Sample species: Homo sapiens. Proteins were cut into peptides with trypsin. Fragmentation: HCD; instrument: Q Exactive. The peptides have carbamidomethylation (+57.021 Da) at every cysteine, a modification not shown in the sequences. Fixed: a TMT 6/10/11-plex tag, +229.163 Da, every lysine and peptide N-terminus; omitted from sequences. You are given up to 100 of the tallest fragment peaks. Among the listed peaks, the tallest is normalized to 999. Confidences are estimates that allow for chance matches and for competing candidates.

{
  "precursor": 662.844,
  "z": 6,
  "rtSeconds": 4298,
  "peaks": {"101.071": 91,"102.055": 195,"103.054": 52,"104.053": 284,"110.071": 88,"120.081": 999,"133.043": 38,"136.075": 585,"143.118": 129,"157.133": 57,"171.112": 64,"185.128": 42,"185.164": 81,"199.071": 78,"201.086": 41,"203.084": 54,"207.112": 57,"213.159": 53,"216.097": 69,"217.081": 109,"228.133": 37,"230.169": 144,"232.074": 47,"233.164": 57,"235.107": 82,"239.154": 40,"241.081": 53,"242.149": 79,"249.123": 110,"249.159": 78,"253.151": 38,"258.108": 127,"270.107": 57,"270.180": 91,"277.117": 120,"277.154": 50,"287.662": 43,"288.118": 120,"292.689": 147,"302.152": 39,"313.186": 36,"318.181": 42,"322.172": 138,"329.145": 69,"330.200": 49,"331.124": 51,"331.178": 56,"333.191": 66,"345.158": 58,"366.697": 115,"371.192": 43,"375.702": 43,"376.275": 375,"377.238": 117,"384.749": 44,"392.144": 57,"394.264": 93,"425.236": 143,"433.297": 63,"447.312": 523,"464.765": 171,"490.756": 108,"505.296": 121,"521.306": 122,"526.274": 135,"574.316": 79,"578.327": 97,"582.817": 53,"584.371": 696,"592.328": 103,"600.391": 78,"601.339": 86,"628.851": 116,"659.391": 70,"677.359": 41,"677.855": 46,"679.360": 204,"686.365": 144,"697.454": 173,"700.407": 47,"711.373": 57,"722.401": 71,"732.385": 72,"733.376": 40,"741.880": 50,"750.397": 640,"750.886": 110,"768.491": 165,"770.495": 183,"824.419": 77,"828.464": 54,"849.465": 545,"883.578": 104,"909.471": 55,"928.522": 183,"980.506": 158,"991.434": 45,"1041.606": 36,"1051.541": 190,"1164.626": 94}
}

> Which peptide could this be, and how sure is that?
FQSSAVMALQEASEAYLVGLFEDTNLCAIHAK
Estimated confidence: 99%

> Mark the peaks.
120.081 F immonium, 584.371 y3, 750.397 b5, 136.075 Y immonium, 849.465 b6, 447.312 y2, 376.275 y1, 104.053 M immonium, 679.360 b4, 102.055 E immonium, 1051.541 b8, 928.522 y6, 697.454 y4, 464.765 y6 2+, 768.491 y5, 980.506 b7, 292.689 y3 2+, 230.169 cleaved tag, 686.365 y10 2+, 143.118 internal-AV-CO, 258.108 internal-QE, 521.306 y7 2+, 505.296 b2, 288.118 internal-EAS, 277.117 internal-FE, 377.238 b1, 628.851 y9 2+, 750.886 y11 2+, 249.123 internal-FE-CO, 217.081 internal-SE, 592.328 b3, 578.327 y8 2+, 1164.626 b9, 270.180 internal-LVG, 101.071 Q immonium, 110.071 H immonium, 235.107 internal-AY, 185.164 internal-LV-CO, 242.149 internal-LQ, 574.316 b3-H2O, 249.159 internal-YL-CO, 199.071 internal-SE-H2O, 824.419 y12 2+, 732.385 b5-H2O, 722.401 a5, 216.097 internal-QS, 329.145 internal-QEA, 171.112 internal-AV, 345.158 internal-LCA, 392.144 internal-FED, 157.133 internal-AL-CO, 270.107 internal-EAS-H2O, 207.112 internal-AY-CO, 909.471 y14 2+, 203.084 internal-MA, 213.159 internal-LV, 331.124 internal-DTN, 741.880 y11-H2O 2+, 277.154 internal-YL, 232.074 internal-CA, 677.855 y10-NH3 2+, 384.749 y5 2+, 371.192 internal-LQE, 185.128 internal-AL, 318.181 internal-GLF, 201.086 internal-EA, 733.376 b5-NH3, 302.152 internal-AVM, 133.043 C(cam) immonium, 228.133 internal-NL, 313.186 internal-ALQ, 1041.606 y7

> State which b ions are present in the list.
b1, b2, b3, b4, b5, b6, b7, b8 and b9.

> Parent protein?
Histone H3.2 (H3C15, Q71DI3), residues 85 to 116.

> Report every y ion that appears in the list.
y1, y2, y3, y4, y5, y6, y7, y8, y9, y10, y11, y12 and y14.